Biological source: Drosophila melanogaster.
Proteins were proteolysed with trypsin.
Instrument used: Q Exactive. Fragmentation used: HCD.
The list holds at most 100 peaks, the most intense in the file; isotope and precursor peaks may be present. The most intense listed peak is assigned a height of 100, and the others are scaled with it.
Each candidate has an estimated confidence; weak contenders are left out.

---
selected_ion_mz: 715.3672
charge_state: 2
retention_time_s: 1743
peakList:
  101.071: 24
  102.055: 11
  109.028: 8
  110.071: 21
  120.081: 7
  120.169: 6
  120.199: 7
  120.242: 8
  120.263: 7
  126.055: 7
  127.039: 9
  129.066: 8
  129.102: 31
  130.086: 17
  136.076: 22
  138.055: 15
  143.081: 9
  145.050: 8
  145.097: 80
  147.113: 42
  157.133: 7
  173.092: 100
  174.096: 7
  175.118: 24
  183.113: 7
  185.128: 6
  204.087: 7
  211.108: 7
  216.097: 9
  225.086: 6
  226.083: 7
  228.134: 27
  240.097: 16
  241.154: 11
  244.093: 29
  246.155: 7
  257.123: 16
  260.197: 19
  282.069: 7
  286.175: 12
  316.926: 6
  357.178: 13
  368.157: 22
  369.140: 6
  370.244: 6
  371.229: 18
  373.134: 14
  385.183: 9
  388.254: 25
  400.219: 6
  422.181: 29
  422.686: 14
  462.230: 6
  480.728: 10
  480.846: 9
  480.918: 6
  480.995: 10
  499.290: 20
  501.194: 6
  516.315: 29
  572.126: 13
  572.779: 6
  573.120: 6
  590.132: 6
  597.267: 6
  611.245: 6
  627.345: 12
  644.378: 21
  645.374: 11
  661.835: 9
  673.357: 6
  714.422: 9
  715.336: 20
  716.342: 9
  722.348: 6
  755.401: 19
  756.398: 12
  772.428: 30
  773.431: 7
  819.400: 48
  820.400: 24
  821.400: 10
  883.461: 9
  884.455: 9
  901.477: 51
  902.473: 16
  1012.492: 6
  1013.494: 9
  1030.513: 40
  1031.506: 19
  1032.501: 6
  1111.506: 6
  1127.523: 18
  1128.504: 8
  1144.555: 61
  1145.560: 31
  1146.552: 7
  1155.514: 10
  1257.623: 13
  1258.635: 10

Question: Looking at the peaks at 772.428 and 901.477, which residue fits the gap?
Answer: The spacing of 129.049 matches glutamate (E), whose residue mass is 129.043.

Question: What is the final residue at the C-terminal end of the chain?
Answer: K (lysine).

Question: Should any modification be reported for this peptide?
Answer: No.

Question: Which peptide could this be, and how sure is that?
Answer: TAINEEQQQQLK
How sure: 99%
Also possible: nothing close

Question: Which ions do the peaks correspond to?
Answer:
  101.071 immonium Q
  102.055 immonium E
  129.102 y1-H2O+
  130.086 y1-NH3+
  145.097 a2+
  147.113 y1+
  157.133 int. AI-CO
  173.092 b2+
  174.096 b2+ isotope
  185.128 int. AI
  216.097 int. NE-CO
  226.083 int. NE-H2O
  228.134 int. IN
  244.093 int. NE
  257.123 int. QQ
  260.197 y2+
  286.175 b3+
  357.178 int. INE
  370.244 y3-H2O+
  371.229 y3-NH3+
  373.134 int. NEE
  385.183 int. QQQ
  388.254 y3+
  400.219 b4+
  499.290 y4-NH3+
  501.194 int. NEEQ
  516.315 y4+
  572.779 y9++
  627.345 y5-NH3+
  644.378 y5+
  755.401 y6-NH3+
  756.398 y6-NH3+ isotope
  772.428 y6+
  773.431 y6+ isotope
  883.461 y7-H2O+
  884.455 y7-NH3+
  901.477 y7+
  902.473 y7+ isotope
  1012.492 y8-H2O+
  1013.494 y8-NH3+
  1030.513 y8+
  1127.523 y9-NH3+
  1144.555 y9+
  1145.560 y9+ isotope
  1257.623 y10+
  1258.635 y10+ isotope

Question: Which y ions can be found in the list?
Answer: y1, y2, y3, y4, y5, y6, y7, y8, y9 and y10.

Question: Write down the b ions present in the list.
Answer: b2, b3 and b4.

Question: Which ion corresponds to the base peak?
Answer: The peak at m/z 173.092 comes from b2+, that is, the first 2 residues (TA), charge 1+.

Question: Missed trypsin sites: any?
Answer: No.